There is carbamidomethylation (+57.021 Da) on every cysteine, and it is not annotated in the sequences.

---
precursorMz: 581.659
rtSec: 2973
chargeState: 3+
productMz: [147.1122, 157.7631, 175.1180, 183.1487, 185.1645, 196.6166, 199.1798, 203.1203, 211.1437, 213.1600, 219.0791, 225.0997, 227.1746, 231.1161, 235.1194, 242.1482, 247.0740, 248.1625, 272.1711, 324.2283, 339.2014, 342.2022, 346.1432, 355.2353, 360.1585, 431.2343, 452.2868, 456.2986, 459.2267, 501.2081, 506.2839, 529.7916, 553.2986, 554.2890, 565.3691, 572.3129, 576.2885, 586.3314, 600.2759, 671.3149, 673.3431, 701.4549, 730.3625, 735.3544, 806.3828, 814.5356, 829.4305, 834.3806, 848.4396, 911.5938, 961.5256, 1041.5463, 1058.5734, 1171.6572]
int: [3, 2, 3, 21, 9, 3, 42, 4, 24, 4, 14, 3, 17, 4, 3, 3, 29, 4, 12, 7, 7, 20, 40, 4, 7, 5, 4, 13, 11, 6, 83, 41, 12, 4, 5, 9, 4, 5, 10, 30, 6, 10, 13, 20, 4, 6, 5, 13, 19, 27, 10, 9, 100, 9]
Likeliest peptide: ILDMVIPLINDPHPR - almost certain, 99%
Mods: none
Explained intensity: 74%
Organism: Saccharomyces cerevisiae
Observed mass: 1741.955 Da
Residues the ladder does not order: M4-V5, N10-D11, P12-H13
Interpreted peaks: 1058.5734 [y9] | 506.2839 [y4] | 199.1798 [a2] | 529.7916 [y9++] | 346.1432 [DMV internal] | 247.0740 [DM internal] | 211.1437 [IP internal] | 183.1487 [IP-CO internal] | 342.2022 [b3] | 735.3544 [y6] | 848.4396 [y7] | 227.1746 [b2] | 219.0791 [DM-CO internal] | 272.1711 [y2] | 553.2986 [PLIND internal] | 459.2267 [LDMV internal] | 961.5256 [y8] | 1171.6572 [y10] | 1041.5463 [y9-NH3] | 572.3129 [b5] | 360.1585 [LDM internal] | 324.2283 [IPL internal] | 586.3314 [y10++] | 231.1161 [MV internal] | 203.1203 [MV-CO internal] | 175.1180 [y1] | 235.1194 [PH internal]
Probably mixed in: VIVVTGFAEVGPWGSAR (3+), giving 213.1600 [b2] | 576.2885 [y5] | 673.3431 [y6] | 730.3625 [y7] | 829.4305 [y8]

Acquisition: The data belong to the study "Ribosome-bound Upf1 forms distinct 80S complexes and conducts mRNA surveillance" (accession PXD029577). The sample was prepared from Saccharomyces cerevisiae. The sample: method: Orbitrap Fusion Lumos, C-terminal FLAG tag dataset. The proteins underwent trypsin digestion.